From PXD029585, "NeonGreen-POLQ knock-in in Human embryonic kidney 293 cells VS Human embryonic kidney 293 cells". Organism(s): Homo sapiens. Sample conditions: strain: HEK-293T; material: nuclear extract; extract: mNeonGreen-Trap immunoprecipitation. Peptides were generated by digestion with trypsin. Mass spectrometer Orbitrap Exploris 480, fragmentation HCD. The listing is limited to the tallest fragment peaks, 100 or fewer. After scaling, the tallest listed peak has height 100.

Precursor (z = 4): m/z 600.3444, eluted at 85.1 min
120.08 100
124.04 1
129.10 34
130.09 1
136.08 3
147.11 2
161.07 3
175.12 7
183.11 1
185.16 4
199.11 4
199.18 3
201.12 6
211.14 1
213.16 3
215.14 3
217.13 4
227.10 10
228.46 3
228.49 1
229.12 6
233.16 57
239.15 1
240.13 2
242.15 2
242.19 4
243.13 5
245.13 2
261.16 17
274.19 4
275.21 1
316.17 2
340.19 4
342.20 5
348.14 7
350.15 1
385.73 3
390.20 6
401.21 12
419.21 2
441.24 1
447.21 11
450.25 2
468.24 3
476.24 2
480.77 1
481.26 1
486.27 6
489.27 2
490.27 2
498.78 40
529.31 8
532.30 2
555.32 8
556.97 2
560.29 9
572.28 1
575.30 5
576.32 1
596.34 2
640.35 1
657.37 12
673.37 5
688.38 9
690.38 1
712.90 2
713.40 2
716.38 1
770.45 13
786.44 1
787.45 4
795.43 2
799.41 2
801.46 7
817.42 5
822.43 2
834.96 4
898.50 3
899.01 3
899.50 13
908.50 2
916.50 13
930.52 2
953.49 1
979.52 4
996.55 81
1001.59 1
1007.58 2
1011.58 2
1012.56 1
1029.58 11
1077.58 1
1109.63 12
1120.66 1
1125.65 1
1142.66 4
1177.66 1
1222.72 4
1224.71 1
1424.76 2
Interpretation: FLEVIKPFCVILPEIQKPER 99%
Mods: none; Elemental formula: C114H184N26O28S; Calculated monoisotopic mass: 2397.3494 Da; Matched intensity: 76%; Cleavages seen: 17 of 19; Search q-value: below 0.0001; Protein match: Protein transport protein Sec61 subunit alpha isoform 1 (SEC61A1, P61619); Residues: 5-24; Stretches of unproven order: F1-L2, P18-E19
Peak assignments: imm F at 120.08, y1 at 175.12, int. VI-CO at 185.16, int. PE-CO at 199.11, int. EV-CO at 201.12, int. LP at 211.14, int. VI at 213.16, int. LE-CO at 215.14, int. PF-CO at 217.13, int. PE at 227.10, int. EV at 229.12, a2 at 233.16, int. IQ at 242.15, int. IK at 242.19, int. LE at 243.13, int. PF at 245.13, b2 at 261.16, int. CVI at 316.17, int. LPE at 340.19, int. LEV at 342.20, int. PFC at 348.14, int. FCV at 350.15, y6++ at 385.73, b3 at 390.20, y3 at 401.21, y7-H2O++ at 441.24, int. PFCV at 447.21, y7++ at 450.25, int. PEIQ at 468.24, int. KPFC at 476.24, b4 at 489.27, y8-NH3++ at 490.27, y8++ at 498.78, y4 at 529.31, y9++ at 555.32, y14+++ at 556.97, int. PFCVI at 560.29, int. PEIQK at 596.34, y5-NH3 at 640.35, y5 at 657.37, int. PFCVIL at 673.37, y12++ at 712.90, y18+++ at 713.40, y6 at 770.45, y13++ at 786.44, y14++ at 834.96, y15++ at 899.01, y7 at 899.50, y8-NH3 at 979.52, y8 at 996.55, b9 at 1077.58, y9 at 1109.63, y10 at 1222.72